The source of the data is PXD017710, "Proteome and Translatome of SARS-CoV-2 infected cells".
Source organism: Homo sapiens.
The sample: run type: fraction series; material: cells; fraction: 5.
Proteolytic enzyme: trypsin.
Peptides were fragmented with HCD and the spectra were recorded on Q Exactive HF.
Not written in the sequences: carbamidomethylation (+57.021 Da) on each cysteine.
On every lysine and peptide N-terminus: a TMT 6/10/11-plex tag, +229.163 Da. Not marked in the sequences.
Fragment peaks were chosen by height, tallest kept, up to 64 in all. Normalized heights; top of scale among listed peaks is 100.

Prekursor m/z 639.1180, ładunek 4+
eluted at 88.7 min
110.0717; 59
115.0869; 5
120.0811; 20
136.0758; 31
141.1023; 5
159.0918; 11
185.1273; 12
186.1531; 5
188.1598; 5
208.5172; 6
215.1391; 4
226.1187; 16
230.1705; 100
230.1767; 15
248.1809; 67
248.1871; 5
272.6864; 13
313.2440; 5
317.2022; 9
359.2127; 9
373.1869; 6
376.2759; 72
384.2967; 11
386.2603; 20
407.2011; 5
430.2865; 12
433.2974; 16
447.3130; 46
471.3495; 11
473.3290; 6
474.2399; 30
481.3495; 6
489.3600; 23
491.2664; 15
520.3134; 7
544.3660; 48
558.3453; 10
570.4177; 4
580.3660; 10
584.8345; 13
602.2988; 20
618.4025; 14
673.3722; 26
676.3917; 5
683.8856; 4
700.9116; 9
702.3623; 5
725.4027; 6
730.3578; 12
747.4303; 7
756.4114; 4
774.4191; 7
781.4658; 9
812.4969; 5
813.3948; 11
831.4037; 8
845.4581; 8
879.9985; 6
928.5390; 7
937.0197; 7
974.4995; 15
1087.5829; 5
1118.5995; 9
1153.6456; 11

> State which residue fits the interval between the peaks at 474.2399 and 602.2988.
The distance between the peaks is 128.0589, which fits the residue mass of glutamine (Q), 128.0586.

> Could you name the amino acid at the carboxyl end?
Lysine, i.e. K.

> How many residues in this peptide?
Number of residues: 15.

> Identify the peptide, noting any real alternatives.
EDQQTVLKPQFYEIK, 99%

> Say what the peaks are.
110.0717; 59 [?]
115.0869; 5 [?]
120.0811; 20 [imm. F]
136.0758; 31 [imm. Y]
141.1023; 5 [?]
159.0918; 11 [?]
185.1273; 12 [?]
186.1531; 5 [?]
188.1598; 5 [?]
208.5172; 6 [?]
215.1391; 4 [?]
226.1187; 16 [?]
230.1705; 100 [tag ion]
230.1767; 15 [?]
248.1809; 67 [?]
248.1871; 5 [?]
272.6864; 13 [?]
313.2440; 5 [?]
317.2022; 9 [?]
359.2127; 9 [b1]
373.1869; 6 [int. PQF]
376.2759; 72 [y1]
384.2967; 11 [?]
386.2603; 20 [?]
407.2011; 5 [?]
430.2865; 12 [?]
433.2974; 16 [?]
447.3130; 46 [?]
471.3495; 11 [y2-H2O]
473.3290; 6 [?]
474.2399; 30 [b2]
481.3495; 6 [?]
489.3600; 23 [y2]
491.2664; 15 [?]
520.3134; 7 [?]
544.3660; 48 [?]
558.3453; 10 [?]
570.4177; 4 [int. VLK]
580.3660; 10 [?]
584.8345; 13 [?]
602.2988; 20 [b3]
618.4025; 14 [y3]
673.3722; 26 [?]
676.3917; 5 [?]
683.8856; 4 [?]
700.9116; 9 [b8++]
702.3623; 5 [a4]
725.4027; 6 [?]
730.3578; 12 [b4]
747.4303; 7 [?]
756.4114; 4 [?]
774.4191; 7 [?]
781.4658; 9 [y4]
812.4969; 5 [y9++]
813.3948; 11 [b5-H2O]
831.4037; 8 [b5]
845.4581; 8 [?]
879.9985; 6 [?]
928.5390; 7 [y5]
937.0197; 7 [?]
974.4995; 15 [?]
1087.5829; 5 [?]
1118.5995; 9 [?]
1153.6456; 11 [y7]